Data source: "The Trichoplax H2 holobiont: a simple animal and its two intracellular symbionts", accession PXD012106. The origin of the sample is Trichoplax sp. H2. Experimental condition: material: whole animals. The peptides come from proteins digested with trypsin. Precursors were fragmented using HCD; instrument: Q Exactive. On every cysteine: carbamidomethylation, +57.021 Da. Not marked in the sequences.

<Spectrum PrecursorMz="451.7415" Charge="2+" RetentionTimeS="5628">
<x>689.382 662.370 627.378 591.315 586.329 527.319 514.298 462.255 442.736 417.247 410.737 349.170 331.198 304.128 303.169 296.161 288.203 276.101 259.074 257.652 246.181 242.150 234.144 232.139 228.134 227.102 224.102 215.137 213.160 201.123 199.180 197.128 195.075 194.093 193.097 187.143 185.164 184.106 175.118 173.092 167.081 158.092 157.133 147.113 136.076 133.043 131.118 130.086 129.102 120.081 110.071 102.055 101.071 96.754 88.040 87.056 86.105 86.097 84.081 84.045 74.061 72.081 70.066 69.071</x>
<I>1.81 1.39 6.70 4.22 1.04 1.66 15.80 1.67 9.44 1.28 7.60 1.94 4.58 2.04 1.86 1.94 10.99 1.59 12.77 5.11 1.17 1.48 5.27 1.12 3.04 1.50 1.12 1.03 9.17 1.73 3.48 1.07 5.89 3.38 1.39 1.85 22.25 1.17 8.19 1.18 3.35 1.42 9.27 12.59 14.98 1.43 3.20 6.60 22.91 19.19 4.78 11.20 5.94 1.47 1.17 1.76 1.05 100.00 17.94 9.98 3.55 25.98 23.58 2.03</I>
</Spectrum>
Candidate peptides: {"QM[Oxidation]LPEIR": "98%"}
Chemical formula: C38H67N11O12S; Calculated monoisotopic mass: 901.4691 Da; Matched intensity: 47%; Protein: V-type proton ATPase subunit E (TRIADDRAFT_63784, B3RT30); Position in protein: 206-212; Order not fixed by the main ion series: Q1-M2
Explained peaks: Imm-P 70.066 | Imm-E-H2O 84.045 | Imm-L/I 86.097 | a1 101.071 | Imm-E 102.055 | y1-NH3 158.092 | y1 175.118 | PE internal 227.102 | y4 2+ 257.652 | b2-NH3 259.074 | b2 276.101 | y2 288.203 | y3 417.247 | parent-H2O 2+ 442.736 | y4 514.298 | y5 627.378